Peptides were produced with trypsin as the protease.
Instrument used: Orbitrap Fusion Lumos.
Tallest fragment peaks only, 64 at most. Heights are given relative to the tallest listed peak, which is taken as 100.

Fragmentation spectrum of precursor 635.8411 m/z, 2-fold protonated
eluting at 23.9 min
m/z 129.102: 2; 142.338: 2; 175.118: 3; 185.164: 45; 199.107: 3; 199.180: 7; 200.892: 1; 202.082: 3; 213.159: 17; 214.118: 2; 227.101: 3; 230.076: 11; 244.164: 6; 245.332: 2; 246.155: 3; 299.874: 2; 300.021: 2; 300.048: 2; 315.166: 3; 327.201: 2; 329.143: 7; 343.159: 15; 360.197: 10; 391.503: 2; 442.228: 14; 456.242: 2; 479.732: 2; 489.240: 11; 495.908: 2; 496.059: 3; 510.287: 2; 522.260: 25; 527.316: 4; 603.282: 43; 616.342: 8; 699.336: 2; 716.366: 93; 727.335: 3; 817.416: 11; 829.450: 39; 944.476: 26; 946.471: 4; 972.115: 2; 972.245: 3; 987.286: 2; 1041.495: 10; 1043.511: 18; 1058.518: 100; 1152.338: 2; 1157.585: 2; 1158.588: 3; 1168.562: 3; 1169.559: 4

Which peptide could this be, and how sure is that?
LVNDILNENAR [0.99]

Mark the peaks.
y1 at 175.118, a2 at 185.164, int(ND-CO) at 202.082, b2 at 213.159, int(VN) at 214.118, int(ND) at 230.076, y2 at 246.155, b3 at 327.201, int(VND) at 329.143, int(NDI) at 343.159, y3 at 360.197, b4 at 442.228, int(NDIL) at 456.242, y4 at 489.240, y5 at 603.282, y6-NH3 at 699.336, y6 at 716.366, y7 at 829.450, y8 at 944.476, y9-NH3 at 1041.495, y9 at 1058.518, y10 at 1157.585, y10+i at 1158.588

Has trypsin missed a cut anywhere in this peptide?
No site was missed.

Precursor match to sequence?
The calculated m/z equals 635.8411; accordingly, the error equals -0.1 ppm.